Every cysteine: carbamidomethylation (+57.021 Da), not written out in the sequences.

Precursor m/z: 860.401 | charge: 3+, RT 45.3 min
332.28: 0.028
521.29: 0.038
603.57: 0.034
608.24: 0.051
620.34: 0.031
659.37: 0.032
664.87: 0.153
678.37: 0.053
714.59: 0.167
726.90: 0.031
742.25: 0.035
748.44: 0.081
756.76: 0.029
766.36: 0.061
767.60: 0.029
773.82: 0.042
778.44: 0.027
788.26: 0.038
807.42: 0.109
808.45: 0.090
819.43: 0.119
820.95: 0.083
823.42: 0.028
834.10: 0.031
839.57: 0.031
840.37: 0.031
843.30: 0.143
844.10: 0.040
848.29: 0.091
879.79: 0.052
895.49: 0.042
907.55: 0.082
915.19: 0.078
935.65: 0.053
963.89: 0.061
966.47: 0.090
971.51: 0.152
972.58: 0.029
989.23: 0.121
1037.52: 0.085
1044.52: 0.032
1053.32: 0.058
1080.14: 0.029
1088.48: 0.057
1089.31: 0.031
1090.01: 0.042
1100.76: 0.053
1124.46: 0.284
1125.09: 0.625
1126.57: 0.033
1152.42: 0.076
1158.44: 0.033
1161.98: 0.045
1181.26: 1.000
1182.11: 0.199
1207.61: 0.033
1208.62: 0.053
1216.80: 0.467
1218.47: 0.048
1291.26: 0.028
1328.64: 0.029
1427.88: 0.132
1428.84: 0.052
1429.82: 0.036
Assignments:
| m/z | ion |
|---|---|
| 332.28 | y3 |
| 766.36 | y7 |
| 895.49 | y8 |
| 966.47 | y9 |
| 1037.52 | y10 |
| 971.51 | b9 |
| 1328.64 | b12 |
| 664.87 | b12(2+) |
| 1427.88 | b13 |
| 714.59 | b13(2+) |
| 807.42 | b15(2+) |
| 843.30 | b16(2+) |
| 907.55 | b17(2+) |
| 989.23 | b18(2+) |
| 1124.46 | b21(2+) |
| 1181.26 | b22(2+) |
| 1216.80 | b23(2+) |
| 748.44 | y7-H2O |
| 840.37 | b8-H2O |
| 1044.52 | b19-H2O(2+) |
| 1080.14 | b20-H2O(2+) |
| 1207.61 | b23-H2O(2+) |
| 972.58 | b9 M+1 |
| 1428.84 | b13 M+1 |
ID: VQITDDEGIEDLVDAAEYEAAIAE
Estimated confidence: 0.90
Other candidates: none found
Elemental formula: C110H171N25O46 | Explained intensity: 57% | Bond coverage: 11 of 23 | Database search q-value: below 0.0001

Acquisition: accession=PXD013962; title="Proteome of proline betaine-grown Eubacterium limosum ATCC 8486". The sample was prepared from Eubacterium limosum. Anaerobic cultures harvested at OD600 0.45; cryogrinding, RIPA and urea/thiourea lysis, TCA precipitation, trypsin digestion; 2D LC (high-pH C18, 8 fractions, then low-pH C18) on Orbitrap Fusion with CID/ETD ion-trap MS2. Sample details: strain: ATCC 8486; material: cells; medium: defined medium with 50 mM proline betaine; treatment: growth substrate proline betaine. The proteins were cleaved with trypsin. The measurements were made on Orbitrap Fusion. Fragment masses are of low resolution, good to about 0.5 m/z.